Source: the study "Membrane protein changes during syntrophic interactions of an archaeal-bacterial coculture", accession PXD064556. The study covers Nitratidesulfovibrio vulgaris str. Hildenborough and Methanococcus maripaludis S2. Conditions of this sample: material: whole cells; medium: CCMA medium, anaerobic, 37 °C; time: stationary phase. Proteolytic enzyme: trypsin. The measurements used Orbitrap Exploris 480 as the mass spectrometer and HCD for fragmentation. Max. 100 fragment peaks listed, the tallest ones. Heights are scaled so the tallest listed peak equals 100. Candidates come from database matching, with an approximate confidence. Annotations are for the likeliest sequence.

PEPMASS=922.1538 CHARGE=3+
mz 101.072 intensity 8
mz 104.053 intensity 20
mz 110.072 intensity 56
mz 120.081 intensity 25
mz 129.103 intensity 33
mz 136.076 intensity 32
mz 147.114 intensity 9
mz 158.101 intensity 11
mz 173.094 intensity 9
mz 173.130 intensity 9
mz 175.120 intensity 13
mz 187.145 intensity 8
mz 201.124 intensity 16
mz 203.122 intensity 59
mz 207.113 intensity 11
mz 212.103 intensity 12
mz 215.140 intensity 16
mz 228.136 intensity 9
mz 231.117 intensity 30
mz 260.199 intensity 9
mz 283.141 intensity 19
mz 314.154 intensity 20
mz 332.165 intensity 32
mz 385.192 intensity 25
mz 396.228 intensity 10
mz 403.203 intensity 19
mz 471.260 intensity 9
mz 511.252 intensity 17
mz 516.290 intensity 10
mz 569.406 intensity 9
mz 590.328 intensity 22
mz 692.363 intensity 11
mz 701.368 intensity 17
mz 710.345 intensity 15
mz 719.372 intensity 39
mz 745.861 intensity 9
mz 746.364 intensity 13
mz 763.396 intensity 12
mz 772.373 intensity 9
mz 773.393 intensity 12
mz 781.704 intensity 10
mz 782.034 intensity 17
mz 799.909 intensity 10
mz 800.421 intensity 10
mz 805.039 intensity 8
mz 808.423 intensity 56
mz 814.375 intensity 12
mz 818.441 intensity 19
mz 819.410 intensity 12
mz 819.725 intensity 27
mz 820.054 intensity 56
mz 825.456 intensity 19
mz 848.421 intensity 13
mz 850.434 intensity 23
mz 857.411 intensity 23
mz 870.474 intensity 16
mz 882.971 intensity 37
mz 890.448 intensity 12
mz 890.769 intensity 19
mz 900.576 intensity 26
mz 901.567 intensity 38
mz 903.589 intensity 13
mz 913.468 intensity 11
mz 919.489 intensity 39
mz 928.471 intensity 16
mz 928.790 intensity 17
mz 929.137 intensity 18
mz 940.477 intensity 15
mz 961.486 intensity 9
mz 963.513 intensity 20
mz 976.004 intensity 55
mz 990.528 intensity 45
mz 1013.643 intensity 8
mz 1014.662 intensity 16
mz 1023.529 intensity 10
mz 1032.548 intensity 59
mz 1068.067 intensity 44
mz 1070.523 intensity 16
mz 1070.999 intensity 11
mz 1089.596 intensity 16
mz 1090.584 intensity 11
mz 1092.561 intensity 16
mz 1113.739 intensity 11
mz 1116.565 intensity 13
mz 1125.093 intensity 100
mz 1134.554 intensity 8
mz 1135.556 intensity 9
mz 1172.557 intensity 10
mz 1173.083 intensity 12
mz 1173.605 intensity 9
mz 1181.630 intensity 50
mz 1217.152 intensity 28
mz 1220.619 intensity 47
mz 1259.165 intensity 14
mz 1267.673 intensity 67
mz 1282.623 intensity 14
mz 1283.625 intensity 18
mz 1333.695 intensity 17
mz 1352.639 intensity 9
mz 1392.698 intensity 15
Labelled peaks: imm M 104.053, imm F 120.081, int. TA 173.094, int. VT-CO 173.130, y1 175.120, int. VT 201.124, a2 203.122, int. LN 228.136, b2 231.117, b3-H2O 314.154, b3 332.165, b4-H2O 385.192, b4 403.203, b5 516.290, y5 590.328, b7 701.368, y6 719.372, y7 818.441, y15++ 825.456, y16++ 882.971, y8 919.489, y17++ 940.477, y18++ 976.004, y9 990.528, y19++ 1032.548, y20++ 1068.067, y10 1089.596, y21-NH3++ 1116.565, y21++ 1125.093, y22++ 1181.630, y23++ 1217.152, y24-NH3++ 1259.165, y24++ 1267.673
Putative IDs: {"MVTALNAIADDRFSGLVATVESINTR": 0.99}
Mods: none
Error: +6.2 ppm
Share of listed intensity explained: 47%
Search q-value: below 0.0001
Order not fixed by the main ion series: M1-V2, R12-L16, S22-T25
Another precursor seems to contribute: DLPNAIQELSASLTSER (2+, m/z 922.48): b5 511.252, y6 692.363, y7 763.396, y8 850.434, y9 963.513, y10 1092.561, y11 1220.619, y12 1333.695